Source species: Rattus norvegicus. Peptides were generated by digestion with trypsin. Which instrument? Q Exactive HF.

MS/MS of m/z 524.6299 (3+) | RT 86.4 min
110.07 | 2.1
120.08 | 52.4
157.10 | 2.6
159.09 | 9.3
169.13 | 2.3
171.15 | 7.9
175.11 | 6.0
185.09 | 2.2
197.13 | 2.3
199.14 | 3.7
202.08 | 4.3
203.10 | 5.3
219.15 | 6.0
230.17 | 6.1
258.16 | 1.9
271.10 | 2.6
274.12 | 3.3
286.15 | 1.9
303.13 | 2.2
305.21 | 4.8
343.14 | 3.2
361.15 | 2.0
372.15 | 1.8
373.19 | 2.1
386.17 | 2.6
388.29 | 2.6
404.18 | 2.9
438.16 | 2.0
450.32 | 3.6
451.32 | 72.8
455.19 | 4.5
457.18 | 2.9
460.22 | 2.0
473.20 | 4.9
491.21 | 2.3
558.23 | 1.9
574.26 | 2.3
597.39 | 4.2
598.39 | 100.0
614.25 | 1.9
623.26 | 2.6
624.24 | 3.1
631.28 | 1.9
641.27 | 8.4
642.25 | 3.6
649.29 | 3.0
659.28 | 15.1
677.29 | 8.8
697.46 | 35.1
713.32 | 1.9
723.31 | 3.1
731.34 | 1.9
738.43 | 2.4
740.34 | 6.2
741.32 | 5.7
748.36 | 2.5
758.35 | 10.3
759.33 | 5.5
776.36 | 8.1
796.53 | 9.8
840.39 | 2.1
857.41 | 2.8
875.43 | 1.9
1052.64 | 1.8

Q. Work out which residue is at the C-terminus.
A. Lysine (K)

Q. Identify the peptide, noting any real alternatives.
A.
  TTNSSWVVVFK(+304.21) [high]

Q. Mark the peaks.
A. 120.08: F immonium; 159.09: W immonium; 171.15: int(VV-CO); 175.11: a2; 185.09: b2-H2O; 199.14: int(VV); 202.08: int(NS); 203.10: b2; 258.16: int(WV-CO); 274.12: int(SW); 286.15: int(WV); 303.13: int(TNS); 305.21: tag ion; 343.14: int(SSW-H2O); 361.15: int(SSW); 373.19: int(SWV); 386.17: b4-H2O; 404.18: b4; 451.32: y1; 460.22: int(SSWV); 473.20: b5-H2O; 491.21: b5; 598.39: y2; 649.29: a6; 659.28: b6-H2O; 677.29: b6; 697.46: y3; 748.36: a7; 758.35: b7-H2O; 759.33: b7-NH3; 776.36: b7; 796.53: y4; 857.41: b8-H2O; 875.43: b8

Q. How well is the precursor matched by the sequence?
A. Expected m/z 524.6299; deviation -0.1 ppm.